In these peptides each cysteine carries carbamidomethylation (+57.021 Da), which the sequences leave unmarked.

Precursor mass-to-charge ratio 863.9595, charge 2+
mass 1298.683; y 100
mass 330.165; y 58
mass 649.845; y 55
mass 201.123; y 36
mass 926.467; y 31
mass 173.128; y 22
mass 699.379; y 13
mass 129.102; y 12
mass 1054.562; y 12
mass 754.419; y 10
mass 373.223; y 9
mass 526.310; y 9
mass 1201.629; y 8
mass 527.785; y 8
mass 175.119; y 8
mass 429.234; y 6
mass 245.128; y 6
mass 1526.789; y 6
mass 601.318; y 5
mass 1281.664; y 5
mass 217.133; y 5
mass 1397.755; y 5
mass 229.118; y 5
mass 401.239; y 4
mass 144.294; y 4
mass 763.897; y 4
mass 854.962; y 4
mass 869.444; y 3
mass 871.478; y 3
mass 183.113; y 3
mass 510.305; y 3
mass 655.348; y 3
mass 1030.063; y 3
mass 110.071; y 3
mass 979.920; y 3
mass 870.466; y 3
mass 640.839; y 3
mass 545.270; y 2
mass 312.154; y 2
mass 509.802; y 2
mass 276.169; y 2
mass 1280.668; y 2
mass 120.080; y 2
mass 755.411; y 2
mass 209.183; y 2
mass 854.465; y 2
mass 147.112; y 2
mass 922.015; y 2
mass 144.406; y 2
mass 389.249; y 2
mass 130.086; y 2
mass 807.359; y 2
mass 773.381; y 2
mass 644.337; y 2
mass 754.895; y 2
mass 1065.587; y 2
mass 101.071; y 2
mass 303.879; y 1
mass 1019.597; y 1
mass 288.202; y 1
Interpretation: TVEVPFKGDVEHTIR
ID confidence: high
PTMs: none | Formula: C77H123N21O24 | Mass error: -0.3 ppm | Matched intensity: 86% | Cleavages seen: 12 of 14 | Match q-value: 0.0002 | Protein: GMP reductase 2 (GMPR2, Q9P2T1) | Protein's organism: Homo sapiens | Observed mass: 1725.904 Da
Interpreted peaks:
- 110.07: imm H
- 120.08: imm F
- 173.13: a2
- 175.12: y1
- 183.11: b2-H2O
- 201.12: b2
- 217.13: PF-CO internal
- 229.12: VE internal
- 245.13: PF internal
- 276.17: FK internal
- 288.20: y2
- 312.15: b3-H2O
- 330.17: b3
- 373.22: PFK internal
- 389.25: y3
- 401.24: a4
- 429.23: b4
- 526.31: y4
- 527.79: y9^2
- 545.27: PFKGD internal
- 640.84: y11-H2O^2
- 644.34: PFKGDV internal
- 649.85: y11^2
- 655.35: y5
- 699.38: y12^2
- 754.42: y6
- 754.90: y13-H2O^2
- 763.90: y13^2
- 869.44: y7
- 926.47: y8
- 1054.56: y9
- 1280.67: y11-H2O
- 1281.66: y11-NH3
- 1298.68: y11
- 1397.76: y12
- 1526.79: y13

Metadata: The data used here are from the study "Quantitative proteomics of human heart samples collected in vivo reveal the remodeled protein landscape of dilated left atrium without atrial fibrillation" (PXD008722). Organism of origin: Homo sapiens. Experimental condition: material: right atrium biopsy; clinical group: mitral valve regurgitation; fraction: 11. Proteins were subjected to digestion with trypsin. The measurements used Q Exactive as the mass spectrometer and HCD for fragmentation.